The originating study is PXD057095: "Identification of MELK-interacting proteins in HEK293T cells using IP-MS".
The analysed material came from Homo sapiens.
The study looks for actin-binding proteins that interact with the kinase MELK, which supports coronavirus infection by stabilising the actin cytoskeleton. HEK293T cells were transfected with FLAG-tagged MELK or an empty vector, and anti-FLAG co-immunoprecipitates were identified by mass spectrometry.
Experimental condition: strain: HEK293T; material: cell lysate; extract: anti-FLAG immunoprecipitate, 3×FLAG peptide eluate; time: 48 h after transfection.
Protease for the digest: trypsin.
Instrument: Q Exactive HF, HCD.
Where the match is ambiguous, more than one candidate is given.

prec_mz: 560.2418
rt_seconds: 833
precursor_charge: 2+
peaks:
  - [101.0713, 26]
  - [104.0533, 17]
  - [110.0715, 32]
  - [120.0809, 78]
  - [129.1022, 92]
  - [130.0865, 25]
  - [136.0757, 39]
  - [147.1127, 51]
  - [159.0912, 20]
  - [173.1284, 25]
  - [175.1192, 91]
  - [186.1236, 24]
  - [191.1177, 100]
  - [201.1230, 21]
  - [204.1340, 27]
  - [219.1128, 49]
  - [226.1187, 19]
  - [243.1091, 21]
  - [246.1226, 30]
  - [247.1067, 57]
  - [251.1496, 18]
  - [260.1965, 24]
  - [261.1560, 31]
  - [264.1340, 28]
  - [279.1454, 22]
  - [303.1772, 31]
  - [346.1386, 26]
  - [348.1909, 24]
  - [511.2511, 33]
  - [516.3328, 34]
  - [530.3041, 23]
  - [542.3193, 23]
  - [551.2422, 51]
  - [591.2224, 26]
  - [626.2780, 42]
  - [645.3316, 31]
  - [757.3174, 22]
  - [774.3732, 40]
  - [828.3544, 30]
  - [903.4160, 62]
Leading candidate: QYAMDYSNK
Match confidence: near certain
Calculated mass: 1118.4703 Da | Precursor mass error: -1.1 ppm | Share of listed intensity explained: 38% | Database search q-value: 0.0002
Peaks accounted for: 147.1127 [y1]; 261.1560 [y2]; 348.1909 [y3]; 511.2511 [y4]; 626.2780 [y5]; 757.3174 [y6]; 828.3544 [y7]; 129.1022 [y1-18]; 130.0865 [y1-17]; 346.1386 [b3-17]; 591.2224 [b5-18]; 101.0713 [a1]; 264.1340 [a2]; 551.2422 [prec-18(2+)]; 104.0533 [M immonium]; 136.0757 [Y immonium]